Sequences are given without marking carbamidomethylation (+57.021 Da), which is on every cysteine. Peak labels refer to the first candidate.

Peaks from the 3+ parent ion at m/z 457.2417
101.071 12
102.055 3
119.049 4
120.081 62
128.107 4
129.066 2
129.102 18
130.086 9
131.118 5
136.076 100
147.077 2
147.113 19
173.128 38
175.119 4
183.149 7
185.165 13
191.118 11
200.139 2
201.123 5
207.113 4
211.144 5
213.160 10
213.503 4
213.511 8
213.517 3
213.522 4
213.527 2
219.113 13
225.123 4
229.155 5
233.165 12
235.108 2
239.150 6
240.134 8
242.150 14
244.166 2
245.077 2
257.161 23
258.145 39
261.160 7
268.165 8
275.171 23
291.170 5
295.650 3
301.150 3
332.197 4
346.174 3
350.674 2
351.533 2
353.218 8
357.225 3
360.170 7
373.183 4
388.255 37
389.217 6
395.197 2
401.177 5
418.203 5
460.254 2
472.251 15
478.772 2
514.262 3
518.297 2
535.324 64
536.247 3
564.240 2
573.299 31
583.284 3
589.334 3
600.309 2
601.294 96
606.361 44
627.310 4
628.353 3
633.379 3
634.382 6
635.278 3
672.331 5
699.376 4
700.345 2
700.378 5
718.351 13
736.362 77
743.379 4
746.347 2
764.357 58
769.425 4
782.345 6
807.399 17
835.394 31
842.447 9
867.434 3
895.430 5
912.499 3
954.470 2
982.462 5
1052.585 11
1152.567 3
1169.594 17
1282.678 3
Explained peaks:
m/z 147.113: y1+
m/z 275.171: y2+
m/z 388.255: y3+
m/z 535.324: y4+
m/z 268.165: y4++
m/z 606.361: y5+
m/z 769.425: y6+
m/z 1169.594: y9+
m/z 1282.678: y10+
m/z 201.123: b2+
m/z 357.225: b3+
m/z 472.251: b4+
m/z 601.294: b5+
m/z 301.150: b5++
m/z 764.357: b6+
m/z 835.394: b7+
m/z 418.203: b7++
m/z 982.462: b8+
m/z 129.102: y1-H2O+
m/z 130.086: y1-NH3+
m/z 257.161: y2-H2O+
m/z 258.145: y2-NH3+
m/z 518.297: y4-NH3+
m/z 589.334: y5-NH3+
m/z 1152.567: y9-NH3+
m/z 583.284: b5-H2O+
m/z 746.347: b6-H2O+
m/z 173.128: a2+
m/z 573.299: a5+
m/z 736.362: a6+
m/z 807.399: a7+
m/z 954.470: a8+
m/z 191.118: internal AF-CO
m/z 207.113: internal YA-CO
m/z 219.113: internal AF
m/z 233.165: internal FL-CO
m/z 235.108: internal YA
m/z 242.150: internal LQ
m/z 245.077: internal DE
m/z 261.160: internal FL
m/z 332.197: internal AFL
m/z 389.217: internal FLQ
m/z 401.177: internal RDE
m/z 460.254: internal AFLQ
m/z 514.262: internal IRDE
m/z 564.240: internal RDEY
m/z 101.071: immonium Q
m/z 102.055: immonium E
m/z 120.081: immonium F
m/z 136.076: immonium Y
Ranked matches: {"SIRDEYAFLQK": "99%"}
Mods: none | Chemical formula: C62H96N16O19 | Monoisotopic mass: 1368.7038 Da | Precursor error: -0.4 ppm | Explained intensity: 81% | Bond coverage: 10 of 10 | Source protein: Dynamin-1-like protein (DNM1L, O00429) | Residues: 261-271 | Precursor neutral mass: 1368.703 Da | Specificity: one end was not made by the enzyme | Stretches of unproven order: none

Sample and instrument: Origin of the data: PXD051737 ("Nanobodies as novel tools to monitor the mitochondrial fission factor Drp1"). The biological material was derived from Homo sapiens. Protein cleavage by trypsin. Analysis was carried out on Q Exactive HF. The peak lists were processed by MaxQuant, which moves fragments of known charge to their 1+ m/z.